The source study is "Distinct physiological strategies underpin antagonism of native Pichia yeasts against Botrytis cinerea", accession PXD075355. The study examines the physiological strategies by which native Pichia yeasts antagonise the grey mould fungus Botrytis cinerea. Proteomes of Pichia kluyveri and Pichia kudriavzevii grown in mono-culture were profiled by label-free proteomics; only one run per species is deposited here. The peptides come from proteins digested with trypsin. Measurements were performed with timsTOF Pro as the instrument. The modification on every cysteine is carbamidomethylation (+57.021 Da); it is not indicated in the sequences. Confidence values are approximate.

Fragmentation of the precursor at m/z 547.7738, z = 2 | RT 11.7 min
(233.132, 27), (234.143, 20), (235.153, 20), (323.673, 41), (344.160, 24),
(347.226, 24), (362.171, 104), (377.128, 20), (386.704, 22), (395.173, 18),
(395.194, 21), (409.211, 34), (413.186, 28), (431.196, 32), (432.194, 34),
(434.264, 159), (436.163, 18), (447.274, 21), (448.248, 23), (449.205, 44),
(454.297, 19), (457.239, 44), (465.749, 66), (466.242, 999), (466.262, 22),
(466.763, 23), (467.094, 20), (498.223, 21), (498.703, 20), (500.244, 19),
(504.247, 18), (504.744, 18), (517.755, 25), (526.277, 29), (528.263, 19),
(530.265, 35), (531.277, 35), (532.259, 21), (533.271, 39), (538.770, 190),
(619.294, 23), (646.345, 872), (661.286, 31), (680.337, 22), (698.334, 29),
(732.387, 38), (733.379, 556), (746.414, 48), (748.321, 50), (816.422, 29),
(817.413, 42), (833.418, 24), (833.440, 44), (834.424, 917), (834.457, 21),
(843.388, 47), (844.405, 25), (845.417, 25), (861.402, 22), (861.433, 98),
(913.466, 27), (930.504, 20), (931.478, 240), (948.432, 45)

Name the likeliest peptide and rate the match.
YPTSPN[+0.9840]SLSK
Probability: 0.98

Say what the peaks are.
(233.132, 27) a2+, (234.143, 20) y2+, (235.153, 20) ?, (323.673, 41) y6++, (344.160, 24) b3-H2O+,
(347.226, 24) y3+, (362.171, 104) b3+, (377.128, 20) ?, (386.704, 22) ?, (395.173, 18) ?,
(395.194, 21) ?, (409.211, 34) ?, (413.186, 28) ?, (431.196, 32) b4-H2O+, (432.194, 34) ?,
(434.264, 159) y4+, (436.163, 18) ?, (447.274, 21) ?, (448.248, 23) ?, (449.205, 44) b4+,
(454.297, 19) ?, (457.239, 44) y9-H2O++, (465.749, 66) ?, (466.242, 999) y9++, (466.262, 22) ?,
(466.763, 23) ?, (467.094, 20) ?, (498.223, 21) internal-PTSPN[+0.9840], (498.703, 20) ?, (500.244, 19) ?,
(504.247, 18) ?, (504.744, 18) ?, (517.755, 25) ?, (526.277, 29) ?, (528.263, 19) ?,
(530.265, 35) ?, (531.277, 35) y5-H2O+, (532.259, 21) y5-NH3+, (533.271, 39) ?, (538.770, 190) precursor-H2O++,
(619.294, 23) ?, (646.345, 872) y6+, (661.286, 31) b6+, (680.337, 22) ?, (698.334, 29) ?,
(732.387, 38) ?, (733.379, 556) y7+, (746.414, 48) ?, (748.321, 50) b7+, (816.422, 29) y8-H2O+,
(817.413, 42) ?, (833.418, 24) ?, (833.440, 44) ?, (834.424, 917) y8+, (834.457, 21) ?,
(843.388, 47) b8-H2O+, (844.405, 25) ?, (845.417, 25) ?, (861.402, 22) b8+, (861.433, 98) ?,
(913.466, 27) y9-H2O+, (930.504, 20) ?, (931.478, 240) y9+, (948.432, 45) b9+

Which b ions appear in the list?
b3, b4, b6, b7, b8 and b9.

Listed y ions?
y2, y3, y4, y6, y7, y8 and y9.

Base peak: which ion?
m/z 466.242 represents y9++, namely the last 9 residues (PTSPNSLSK), charge 2+.

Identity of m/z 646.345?
It is y6+ at m/z 646.345: the last 6 residues (PNSLSK), charge 1+.